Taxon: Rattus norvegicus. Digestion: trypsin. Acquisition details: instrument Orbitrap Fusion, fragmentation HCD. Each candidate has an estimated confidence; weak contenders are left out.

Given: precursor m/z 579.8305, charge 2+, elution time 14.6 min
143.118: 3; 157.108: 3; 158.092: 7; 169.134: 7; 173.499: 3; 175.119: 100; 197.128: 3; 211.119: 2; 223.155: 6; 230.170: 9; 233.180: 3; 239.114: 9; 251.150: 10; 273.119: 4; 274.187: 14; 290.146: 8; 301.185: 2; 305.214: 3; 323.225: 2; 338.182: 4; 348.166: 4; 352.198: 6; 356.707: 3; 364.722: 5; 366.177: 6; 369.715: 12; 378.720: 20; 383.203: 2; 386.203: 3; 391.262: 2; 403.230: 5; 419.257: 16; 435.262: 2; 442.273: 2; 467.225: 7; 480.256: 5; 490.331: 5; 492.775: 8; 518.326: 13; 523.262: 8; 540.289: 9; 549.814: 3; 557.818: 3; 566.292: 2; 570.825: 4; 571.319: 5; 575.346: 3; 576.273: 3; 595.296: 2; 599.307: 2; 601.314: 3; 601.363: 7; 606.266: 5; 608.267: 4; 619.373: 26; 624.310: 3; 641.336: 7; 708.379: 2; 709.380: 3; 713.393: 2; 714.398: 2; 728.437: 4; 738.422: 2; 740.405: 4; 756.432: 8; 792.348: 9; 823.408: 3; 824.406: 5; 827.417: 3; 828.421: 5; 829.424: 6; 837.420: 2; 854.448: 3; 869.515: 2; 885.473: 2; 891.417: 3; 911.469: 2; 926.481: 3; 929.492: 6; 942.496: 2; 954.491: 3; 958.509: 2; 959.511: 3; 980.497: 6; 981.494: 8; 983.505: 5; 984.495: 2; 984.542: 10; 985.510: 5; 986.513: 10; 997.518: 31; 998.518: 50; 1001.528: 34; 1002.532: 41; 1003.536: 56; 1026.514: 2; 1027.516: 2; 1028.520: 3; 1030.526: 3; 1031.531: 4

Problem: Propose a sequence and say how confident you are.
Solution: (+304.21)-NVTHIDR (99%)

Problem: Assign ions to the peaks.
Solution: 157.11 = y1-H2O, 158.09 = y1-NH3, 175.12 = y1, 273.12 = y2-NH3, 290.15 = y2, 305.21 = whole tag, 338.18 = internal-VTH, 352.20 = internal-THI, 366.18 = internal-HID, 369.72 = b4-H2O++, 378.72 = b4++, 386.20 = y3-NH3, 391.26 = a1, 403.23 = y3, 419.26 = b1, 435.26 = b5++, 467.23 = internal-THID, 490.33 = a2, 492.78 = b6++, 518.33 = b2, 523.26 = y4-NH3, 540.29 = y4, 570.83 = parent-H2O++, 571.32 = parent-NH3++, 601.36 = b3-H2O, 619.37 = b3, 624.31 = y5-NH3, 641.34 = y5, 728.44 = a4, 738.42 = b4-H2O, 740.41 = y6, 756.43 = b4, 869.52 = b5, 984.54 = b6

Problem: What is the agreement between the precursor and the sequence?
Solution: By calculation the m/z is 579.8312, which means an error of -1.1 ppm.

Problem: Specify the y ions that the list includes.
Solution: y1, y2, y3, y4, y5 and y6.